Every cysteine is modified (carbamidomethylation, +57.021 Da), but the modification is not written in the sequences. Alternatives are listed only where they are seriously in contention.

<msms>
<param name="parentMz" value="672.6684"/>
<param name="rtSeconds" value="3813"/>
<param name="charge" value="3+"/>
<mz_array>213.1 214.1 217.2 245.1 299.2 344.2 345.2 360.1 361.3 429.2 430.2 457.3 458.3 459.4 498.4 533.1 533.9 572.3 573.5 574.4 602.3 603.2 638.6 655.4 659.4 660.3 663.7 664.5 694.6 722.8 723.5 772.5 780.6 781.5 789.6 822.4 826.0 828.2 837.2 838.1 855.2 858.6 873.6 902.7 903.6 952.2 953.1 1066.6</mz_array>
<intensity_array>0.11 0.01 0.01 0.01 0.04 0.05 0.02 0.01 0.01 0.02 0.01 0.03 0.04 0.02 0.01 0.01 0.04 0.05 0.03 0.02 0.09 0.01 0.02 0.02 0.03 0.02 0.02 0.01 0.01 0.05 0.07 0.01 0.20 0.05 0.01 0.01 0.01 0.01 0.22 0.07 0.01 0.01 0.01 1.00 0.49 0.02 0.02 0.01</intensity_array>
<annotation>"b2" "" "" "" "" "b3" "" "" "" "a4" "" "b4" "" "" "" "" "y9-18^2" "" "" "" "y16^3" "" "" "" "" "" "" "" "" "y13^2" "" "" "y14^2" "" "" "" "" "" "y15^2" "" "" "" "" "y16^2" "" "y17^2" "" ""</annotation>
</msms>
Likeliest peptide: LVMIDGTDSFDMTAFKPK 0.90
Mods: none | Intensity explained: 60% | Bonds covered: 5 of 17 | Order not fixed by the main ion series: G6-K18

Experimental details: The origin of the sample is Cutibacterium granulosum DSM 20700. The proteins had been digested by trypsin. The instrument was Orbitrap Fusion Lumos, and the fragmentation method was CID. Fragments were measured at unit resolution, so match them within 0.5 m/z.